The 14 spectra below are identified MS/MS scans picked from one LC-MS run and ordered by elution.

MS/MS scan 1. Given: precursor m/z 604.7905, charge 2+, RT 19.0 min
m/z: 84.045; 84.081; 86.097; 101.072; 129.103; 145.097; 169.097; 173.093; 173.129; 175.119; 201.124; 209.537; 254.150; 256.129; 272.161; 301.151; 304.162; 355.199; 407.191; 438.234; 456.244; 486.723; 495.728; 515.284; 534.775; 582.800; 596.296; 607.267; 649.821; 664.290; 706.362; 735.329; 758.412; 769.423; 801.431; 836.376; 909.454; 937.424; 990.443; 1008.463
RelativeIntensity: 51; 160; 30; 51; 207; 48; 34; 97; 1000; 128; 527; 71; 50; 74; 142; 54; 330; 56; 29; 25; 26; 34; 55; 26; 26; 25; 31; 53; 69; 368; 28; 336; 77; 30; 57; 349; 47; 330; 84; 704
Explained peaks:
* 84.045 = E-18 immonium
* 145.097 = int AT-28
* 173.093 = int AT
* 173.129 = a2
* 175.119 = y1
* 201.124 = b2
* 254.150 = b3-18
* 272.161 = b3
* 304.162 = y2
* 355.199 = b4-18
* 456.244 = b5-18
* 495.728 = y10-18^2
* 607.267 = y5
* 664.290 = y6
* 735.329 = y7
* 836.376 = y8
* 937.424 = y9
* 990.443 = y10-18
* 1008.463 = y10
ID: TVATTAGTSDER
Confidence: 0.99
Chemical formula: C47H81N15O22
Matched intensity: 80%
Backbone bonds with an ion: 8 of 11
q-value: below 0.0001

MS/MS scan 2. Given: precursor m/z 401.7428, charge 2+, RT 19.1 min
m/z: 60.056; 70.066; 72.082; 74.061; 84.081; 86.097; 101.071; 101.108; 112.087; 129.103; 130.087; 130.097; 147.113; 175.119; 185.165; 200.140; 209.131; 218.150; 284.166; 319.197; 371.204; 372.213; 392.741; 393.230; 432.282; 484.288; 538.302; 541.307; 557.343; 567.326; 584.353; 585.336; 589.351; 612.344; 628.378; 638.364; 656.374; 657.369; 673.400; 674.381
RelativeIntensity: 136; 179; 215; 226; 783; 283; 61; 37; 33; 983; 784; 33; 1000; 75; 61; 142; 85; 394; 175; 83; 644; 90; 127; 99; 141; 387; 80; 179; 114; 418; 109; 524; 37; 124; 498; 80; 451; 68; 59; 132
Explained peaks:
* 72.082 = V immonium
* 74.061 = T immonium
* 84.081 = K-17 immonium
* 86.097 = L/I immonium
* 101.108 = K immonium
* 112.087 = R-17 immonium
* 129.103 = y1-18
* 130.087 = y1-17
* 147.113 = y1
* 200.140 = y2-18
* 218.150 = y2
* 284.166 = b5-18^2
* 319.197 = y3
* 371.204 = b3
* 392.741 = precursor-18^2
* 393.230 = precursor-17^2
* 432.282 = y4
* 484.288 = b4
* 557.343 = a5
* 567.326 = b5-18
* 585.336 = b5
* 628.378 = a6
* 638.364 = b6-18
* 656.374 = b6
ID: RVDLTAK
Confidence: 0.98
Chemical formula: C34H63N11O11
Matched intensity: 85%
Backbone bonds with an ion: 4 of 6
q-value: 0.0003

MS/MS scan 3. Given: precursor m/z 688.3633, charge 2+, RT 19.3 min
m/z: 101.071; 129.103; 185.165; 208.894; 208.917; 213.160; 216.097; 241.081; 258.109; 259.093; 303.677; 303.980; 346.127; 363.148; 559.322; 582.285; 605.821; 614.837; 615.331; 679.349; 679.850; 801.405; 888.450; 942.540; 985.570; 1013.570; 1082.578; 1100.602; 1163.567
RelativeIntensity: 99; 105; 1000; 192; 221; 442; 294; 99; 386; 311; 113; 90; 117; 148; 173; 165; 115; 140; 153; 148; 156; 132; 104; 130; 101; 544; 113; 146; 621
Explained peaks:
* 101.071 = Q immonium
* 185.165 = a2
* 213.160 = b2
* 216.097 = int SQ
* 258.109 = y2-18
* 259.093 = y2-17
* 346.127 = y3-17
* 363.148 = y3
* 582.285 = y11^2
* 605.821 = b12-18^2
* 614.837 = b12^2
* 679.349 = precursor-18^2
* 679.850 = precursor-17^2
* 942.540 = b9
* 1013.570 = b10
* 1082.578 = b11-18
* 1100.602 = b11
* 1163.567 = y11
ID: LVSKDRTAAASQE
Confidence: 0.90
Chemical formula: C56H98N18O22
Matched intensity: 77%
Backbone bonds with an ion: 5 of 12
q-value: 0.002

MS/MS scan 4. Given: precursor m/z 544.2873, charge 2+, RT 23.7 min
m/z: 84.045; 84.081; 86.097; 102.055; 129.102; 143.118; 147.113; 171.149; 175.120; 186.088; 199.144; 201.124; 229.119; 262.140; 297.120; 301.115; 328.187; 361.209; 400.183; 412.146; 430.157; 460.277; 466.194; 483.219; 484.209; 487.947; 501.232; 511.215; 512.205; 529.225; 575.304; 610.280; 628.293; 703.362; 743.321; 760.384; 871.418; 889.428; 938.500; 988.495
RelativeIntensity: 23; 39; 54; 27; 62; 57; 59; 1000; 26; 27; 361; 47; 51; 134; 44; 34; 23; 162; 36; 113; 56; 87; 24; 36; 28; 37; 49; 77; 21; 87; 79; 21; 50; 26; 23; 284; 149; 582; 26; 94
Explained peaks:
* 84.045 = E-18 immonium
* 84.081 = K-17 immonium
* 102.055 = E immonium
* 129.102 = y1-18
* 147.113 = y1
* 171.149 = a2
* 186.088 = int GQ
* 199.144 = b2
* 201.124 = int VE-28
* 229.119 = int VE
* 262.140 = y2
* 301.115 = int GQD
* 328.187 = b3
* 361.209 = y3
* 400.183 = int GQDV
* 430.157 = int EGQD
* 460.277 = y4
* 575.304 = y5
* 610.280 = b6-18
* 628.293 = b6
* 703.362 = y6
* 760.384 = y7
* 871.418 = y8-18
* 889.428 = y8
* 988.495 = y9
ID: VVEGQDVVDK
Confidence: 0.99
Chemical formula: C46H78N12O18
Matched intensity: 83%
Backbone bonds with an ion: 9 of 9
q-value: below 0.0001

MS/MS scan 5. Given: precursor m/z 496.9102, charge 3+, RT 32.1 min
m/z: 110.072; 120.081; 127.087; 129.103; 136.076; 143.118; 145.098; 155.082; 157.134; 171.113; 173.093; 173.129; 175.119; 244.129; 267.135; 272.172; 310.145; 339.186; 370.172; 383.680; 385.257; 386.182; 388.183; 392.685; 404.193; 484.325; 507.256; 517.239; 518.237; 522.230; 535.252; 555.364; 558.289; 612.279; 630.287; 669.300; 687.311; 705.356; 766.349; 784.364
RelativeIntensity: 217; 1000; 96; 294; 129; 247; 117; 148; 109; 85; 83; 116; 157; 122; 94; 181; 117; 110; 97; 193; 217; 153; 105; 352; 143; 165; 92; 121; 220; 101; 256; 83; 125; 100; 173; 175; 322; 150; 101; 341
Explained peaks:
* 110.072 = H immonium
* 120.081 = F immonium
* 127.087 = int PG-28
* 143.118 = a2
* 155.082 = int PG
* 171.113 = b2
* 244.129 = int KD
* 267.135 = y2
* 383.680 = y7-18^2
* 386.182 = y3-18
* 388.183 = int KDGS
* 392.685 = y7^2
* 404.193 = y3
* 518.237 = int PGPEH
* 558.289 = b6
* 612.279 = y5-18
* 630.287 = y5
* 669.300 = y6-18
* 687.311 = y6
* 705.356 = b7
* 766.349 = y7-18
* 784.364 = y7
ID: AVKDGSFPGPEHTF
Confidence: 0.99
Chemical formula: C68H97N17O21
Matched intensity: 65%
Backbone bonds with an ion: 7 of 13
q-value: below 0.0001

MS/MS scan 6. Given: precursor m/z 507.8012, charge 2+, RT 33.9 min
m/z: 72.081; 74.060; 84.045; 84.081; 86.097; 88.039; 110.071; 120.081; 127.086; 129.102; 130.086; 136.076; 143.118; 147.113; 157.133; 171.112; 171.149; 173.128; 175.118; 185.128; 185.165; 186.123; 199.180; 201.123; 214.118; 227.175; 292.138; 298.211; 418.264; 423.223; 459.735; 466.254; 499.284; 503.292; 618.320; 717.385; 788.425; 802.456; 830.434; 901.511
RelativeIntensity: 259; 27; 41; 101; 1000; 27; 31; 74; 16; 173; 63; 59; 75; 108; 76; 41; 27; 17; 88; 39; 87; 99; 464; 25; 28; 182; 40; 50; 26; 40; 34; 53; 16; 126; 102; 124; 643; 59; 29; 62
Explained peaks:
* 72.081 = V immonium
* 74.060 = T immonium
* 86.097 = L/I immonium
* 88.039 = D immonium
* 143.118 = int AV-28
* 157.133 = int IA-28
* 171.112 = int AV
* 175.118 = y1
* 185.128 = int IA
* 199.180 = a2
* 227.175 = b2
* 298.211 = b3
* 499.284 = precursor-17^2
* 503.292 = y4
* 618.320 = y5
* 717.385 = y6
* 788.425 = y7
* 901.511 = y8
ID: IIAVDNLTR
Confidence: 0.99
Chemical formula: C44H79N13O14
Matched intensity: 73%
Backbone bonds with an ion: 6 of 8
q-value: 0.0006

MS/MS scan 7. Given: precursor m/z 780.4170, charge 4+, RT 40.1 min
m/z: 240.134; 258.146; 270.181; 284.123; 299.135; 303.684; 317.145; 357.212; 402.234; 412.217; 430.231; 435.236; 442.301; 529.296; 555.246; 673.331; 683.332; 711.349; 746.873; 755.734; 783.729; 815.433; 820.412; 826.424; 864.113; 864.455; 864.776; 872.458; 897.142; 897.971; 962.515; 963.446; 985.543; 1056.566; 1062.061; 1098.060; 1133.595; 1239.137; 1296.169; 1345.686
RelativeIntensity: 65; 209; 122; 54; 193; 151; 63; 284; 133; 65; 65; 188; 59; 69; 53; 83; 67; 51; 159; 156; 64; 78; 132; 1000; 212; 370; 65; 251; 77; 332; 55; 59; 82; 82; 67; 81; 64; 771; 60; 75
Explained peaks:
* 240.134 = y6^3
* 258.146 = int EK
* 270.181 = int GIV
* 284.123 = int PDA
* 299.135 = b4-18
* 317.145 = b4
* 357.212 = int SGIV
* 402.234 = a5
* 412.217 = b5-18
* 430.231 = b5
* 529.296 = b6
* 755.734 = y22^3
* 815.433 = y7
* 826.424 = y24^3
* 864.113 = y25^3
* 864.455 = y25^3+i
* 872.458 = y8
* 897.142 = y26^3
* 897.971 = y17^2
* 985.543 = y9
* 1056.566 = y10
* 1062.061 = y20^2
* 1239.137 = y24^2
ID: TASGIVIPDAAAEKPDQGEVLAIGPGKRDDK
Confidence: 0.90
Chemical formula: C134H224N38O47
Matched intensity: 77%
Backbone bonds with an ion: 12 of 30
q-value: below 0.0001

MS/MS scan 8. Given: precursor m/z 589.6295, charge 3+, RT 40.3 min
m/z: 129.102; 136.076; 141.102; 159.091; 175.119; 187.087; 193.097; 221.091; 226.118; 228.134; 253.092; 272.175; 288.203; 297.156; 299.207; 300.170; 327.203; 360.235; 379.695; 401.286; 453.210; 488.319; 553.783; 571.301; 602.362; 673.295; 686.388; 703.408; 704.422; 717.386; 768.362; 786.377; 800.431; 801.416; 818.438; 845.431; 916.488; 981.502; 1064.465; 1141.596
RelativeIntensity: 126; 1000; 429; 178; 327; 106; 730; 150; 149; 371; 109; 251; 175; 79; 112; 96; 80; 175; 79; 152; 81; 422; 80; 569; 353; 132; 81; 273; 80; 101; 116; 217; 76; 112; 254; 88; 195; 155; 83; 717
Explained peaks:
* 136.076 = Y immonium
* 175.119 = y1
* 193.097 = a2
* 221.091 = b2
* 253.092 = int DH
* 288.203 = y2
* 401.286 = y3
* 453.210 = int VDHT
* 488.319 = y4
* 602.362 = y5
* 673.295 = b6
* 686.388 = y6-17
* 703.408 = y6
* 768.362 = b7-18
* 786.377 = b7
* 800.431 = y7-18
* 801.416 = y7-17
* 818.438 = y7
* 981.502 = y8
* 1064.465 = b9
ID: GYVDHTLYDTNSILR
Confidence: 0.99
Chemical formula: C78H119N21O26
Matched intensity: 55%
Backbone bonds with an ion: 10 of 14
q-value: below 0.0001

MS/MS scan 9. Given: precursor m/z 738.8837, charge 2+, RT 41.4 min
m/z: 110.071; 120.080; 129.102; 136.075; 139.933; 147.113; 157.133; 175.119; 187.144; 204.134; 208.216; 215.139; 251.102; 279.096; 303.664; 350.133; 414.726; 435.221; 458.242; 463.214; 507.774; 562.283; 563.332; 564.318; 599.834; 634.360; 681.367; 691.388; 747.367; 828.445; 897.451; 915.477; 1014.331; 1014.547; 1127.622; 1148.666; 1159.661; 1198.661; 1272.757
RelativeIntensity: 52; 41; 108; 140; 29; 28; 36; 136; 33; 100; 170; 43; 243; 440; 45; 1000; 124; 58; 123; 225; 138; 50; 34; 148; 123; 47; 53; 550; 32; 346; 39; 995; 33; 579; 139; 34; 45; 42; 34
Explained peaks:
* 110.071 = H immonium
* 120.080 = F immonium
* 136.075 = Y immonium
* 175.119 = y1
* 251.102 = a2
* 279.096 = b2
* 350.133 = b3
* 414.726 = y8^2
* 435.221 = a4
* 458.242 = y9^2
* 463.214 = b4
* 507.774 = y10^2
* 562.283 = b5
* 563.332 = y5
* 564.318 = y11^2
* 599.834 = y12^2
* 634.360 = y6
* 681.367 = y13^2
* 691.388 = y7
* 828.445 = y8
* 915.477 = y9
* 1014.547 = y10
* 1127.622 = y11
* 1198.661 = y12
ID: DYALVSHGAGFALR
Confidence: 0.99
Chemical formula: C67H101N19O19
Matched intensity: 88%
Backbone bonds with an ion: 10 of 13
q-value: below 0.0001

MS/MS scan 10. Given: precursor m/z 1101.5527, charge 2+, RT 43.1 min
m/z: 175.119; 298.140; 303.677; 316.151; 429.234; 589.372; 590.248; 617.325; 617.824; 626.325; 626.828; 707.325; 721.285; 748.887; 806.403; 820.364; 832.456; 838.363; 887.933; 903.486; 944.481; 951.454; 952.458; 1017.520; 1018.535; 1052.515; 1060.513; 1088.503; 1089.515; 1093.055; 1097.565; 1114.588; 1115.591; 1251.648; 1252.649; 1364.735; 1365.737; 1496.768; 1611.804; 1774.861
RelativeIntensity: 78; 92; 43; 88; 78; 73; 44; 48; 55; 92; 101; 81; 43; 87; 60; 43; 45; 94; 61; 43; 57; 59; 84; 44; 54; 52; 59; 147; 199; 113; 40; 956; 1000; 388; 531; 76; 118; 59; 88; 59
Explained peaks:
* 175.119 = y1
* 298.140 = b3-18
* 316.151 = b3
* 429.234 = b4
* 589.372 = y5
* 617.325 = y11-18^2
* 617.824 = y11-17^2
* 626.325 = y11^2
* 626.828 = y11^2+i
* 707.325 = b6
* 820.364 = b7-18
* 832.456 = y7
* 838.363 = b7
* 903.486 = y8
* 951.454 = b8
* 1017.520 = y9
* 1060.513 = a9
* 1088.503 = b9
* 1089.515 = b9+i
* 1093.055 = precursor-17^2
* 1097.565 = y10-17
* 1114.588 = y10
* 1115.591 = y10+i
* 1251.648 = y11
* 1252.649 = y11+i
* 1364.735 = y12
* 1365.737 = y12+i
ID: VSELYDMIHPNANETLTVR
Confidence: 0.99
Chemical formula: C95H152N26O32S
Matched intensity: 86%
Backbone bonds with an ion: 11 of 18
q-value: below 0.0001

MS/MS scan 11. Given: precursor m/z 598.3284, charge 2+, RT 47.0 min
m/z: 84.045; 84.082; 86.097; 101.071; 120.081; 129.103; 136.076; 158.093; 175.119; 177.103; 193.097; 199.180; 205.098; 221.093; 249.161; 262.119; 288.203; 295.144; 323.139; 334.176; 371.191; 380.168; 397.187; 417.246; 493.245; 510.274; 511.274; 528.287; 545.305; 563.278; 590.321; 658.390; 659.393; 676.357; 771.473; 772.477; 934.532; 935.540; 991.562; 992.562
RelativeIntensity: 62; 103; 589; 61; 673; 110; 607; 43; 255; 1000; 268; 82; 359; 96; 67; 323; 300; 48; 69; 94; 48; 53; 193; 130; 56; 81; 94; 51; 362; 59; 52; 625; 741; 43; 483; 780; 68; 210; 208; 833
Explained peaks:
* 84.045 = E-18 immonium
* 86.097 = L/I immonium
* 101.071 = Q immonium
* 120.081 = F immonium
* 136.076 = Y immonium
* 158.093 = y1-17
* 175.119 = y1
* 177.103 = a2
* 193.097 = int GY-28
* 205.098 = b2
* 221.093 = int GY
* 262.119 = b3
* 288.203 = y2
* 334.176 = int GYL
* 371.191 = int LQE
* 417.246 = y3
* 545.305 = y4
* 658.390 = y5
* 771.473 = y6
* 934.532 = y7
* 991.562 = y8
ID: GFGYLLQEIR
Confidence: 0.99
Chemical formula: C56H86N14O15
Matched intensity: 64%
Backbone bonds with an ion: 8 of 9
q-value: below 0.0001

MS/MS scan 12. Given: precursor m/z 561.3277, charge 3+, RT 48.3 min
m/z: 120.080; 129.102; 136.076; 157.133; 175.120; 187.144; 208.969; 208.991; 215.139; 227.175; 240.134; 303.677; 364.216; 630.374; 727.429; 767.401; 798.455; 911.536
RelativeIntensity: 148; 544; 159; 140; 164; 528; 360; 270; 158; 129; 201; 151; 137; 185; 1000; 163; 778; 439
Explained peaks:
* 175.120 = y1
* 187.144 = a2
* 215.139 = b2
* 364.216 = y6^2
* 630.374 = y5
* 727.429 = y6
* 798.455 = y7
* 911.536 = y8
ID: LTDAIEKIAPGVIWR
Confidence: 0.90
Chemical formula: C78H128N20O21
Matched intensity: 60%
Backbone bonds with an ion: 6 of 14
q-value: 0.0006

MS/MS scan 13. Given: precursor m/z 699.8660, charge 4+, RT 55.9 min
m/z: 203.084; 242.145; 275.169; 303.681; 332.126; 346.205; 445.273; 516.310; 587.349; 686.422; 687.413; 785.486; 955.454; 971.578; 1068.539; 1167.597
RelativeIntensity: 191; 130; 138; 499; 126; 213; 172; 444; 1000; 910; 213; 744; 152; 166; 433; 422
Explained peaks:
* 203.084 = b2
* 242.145 = int QI
* 275.169 = y3
* 332.126 = b3
* 346.205 = y4
* 445.273 = y5
* 516.310 = y6
* 587.349 = y7
* 686.422 = y8
* 785.486 = y9
* 955.454 = b8
* 971.578 = y11
* 1068.539 = b9
* 1167.597 = b10
ID: AMEEPLRQIVTNGGEEASVVVAAVAAGK
Confidence: 0.90
Chemical formula: C119H202N34O41S
Matched intensity: 88%
Backbone bonds with an ion: 13 of 27
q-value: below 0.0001

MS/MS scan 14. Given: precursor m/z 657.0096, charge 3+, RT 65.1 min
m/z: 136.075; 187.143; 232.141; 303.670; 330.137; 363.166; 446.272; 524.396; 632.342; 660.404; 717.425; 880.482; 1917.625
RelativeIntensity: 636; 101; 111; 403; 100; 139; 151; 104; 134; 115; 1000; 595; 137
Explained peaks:
* 136.075 = Y immonium
* 232.141 = y2
* 363.166 = b3
* 446.272 = y4
* 632.342 = b6
* 660.404 = y6
* 717.425 = y7
ID: QAYVGLDSDRFGTLTLGR
Confidence: 0.90
Chemical formula: C86H137N25O28
Matched intensity: 61%
Backbone bonds with an ion: 6 of 17
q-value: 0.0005

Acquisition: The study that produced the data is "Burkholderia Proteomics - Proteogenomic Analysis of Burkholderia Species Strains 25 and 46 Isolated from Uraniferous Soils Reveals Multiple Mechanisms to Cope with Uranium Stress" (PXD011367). Sample species: Burkholderia sp. H5.7(2011). Recorded for this sample: strain: SRS-46; genome: SAMN08567954; material: cells; treatment: uranyl nitrate; dose: 1000 µM uranium; time: 1 day; medium: 4 M medium with 0.04% yeast extract. Protease used: trypsin. Acquisition instrument: Q Exactive.